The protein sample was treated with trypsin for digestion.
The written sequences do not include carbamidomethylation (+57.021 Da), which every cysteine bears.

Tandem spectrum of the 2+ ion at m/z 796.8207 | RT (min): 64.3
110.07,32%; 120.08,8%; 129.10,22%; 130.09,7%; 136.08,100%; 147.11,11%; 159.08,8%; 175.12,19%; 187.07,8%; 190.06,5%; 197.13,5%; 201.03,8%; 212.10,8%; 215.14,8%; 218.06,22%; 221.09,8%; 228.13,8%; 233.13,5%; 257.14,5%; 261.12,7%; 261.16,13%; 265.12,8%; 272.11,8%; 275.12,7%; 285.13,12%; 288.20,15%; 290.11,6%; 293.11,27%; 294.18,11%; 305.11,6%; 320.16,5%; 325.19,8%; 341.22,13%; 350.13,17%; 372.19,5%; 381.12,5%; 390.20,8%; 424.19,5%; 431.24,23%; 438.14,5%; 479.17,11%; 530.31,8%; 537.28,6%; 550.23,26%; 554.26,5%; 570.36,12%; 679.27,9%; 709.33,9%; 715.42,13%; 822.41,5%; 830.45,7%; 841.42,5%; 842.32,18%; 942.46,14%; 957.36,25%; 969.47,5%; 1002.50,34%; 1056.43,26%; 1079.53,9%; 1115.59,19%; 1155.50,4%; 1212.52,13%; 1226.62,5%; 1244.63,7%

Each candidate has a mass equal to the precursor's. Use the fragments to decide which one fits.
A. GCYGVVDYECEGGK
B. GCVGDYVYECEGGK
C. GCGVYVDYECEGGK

Option A, GCYGVVDYECEGGK.

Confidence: 0.99
Annotation: y1 +K (147.11), y3 +GG (261.16), y4 +E (390.20), y5 +C (550.23), y6 +E (679.27), y7 +Y (842.32), y8 +D (957.36), y9 +V (1056.43), y10 +V (1155.50), y11 +G (1212.52), b2 +GC (218.06), b3 +Y (381.12), b4 +G (438.14), y1-H2O (129.10), y1-NH3 (130.09), y4-H2O (372.19), a2 (190.06), YGV internal (320.16), imm Y (136.08)
Probably mixed in: DAYELGDDGKVHFK/2 at m/z 797.38, with b2 (187.07), y2 (294.18), b3 (350.13), y3 (431.24), y4 (530.31), y6 (715.42), y7 (830.45), y9 (1002.50), y10 (1115.59), y11 (1244.63)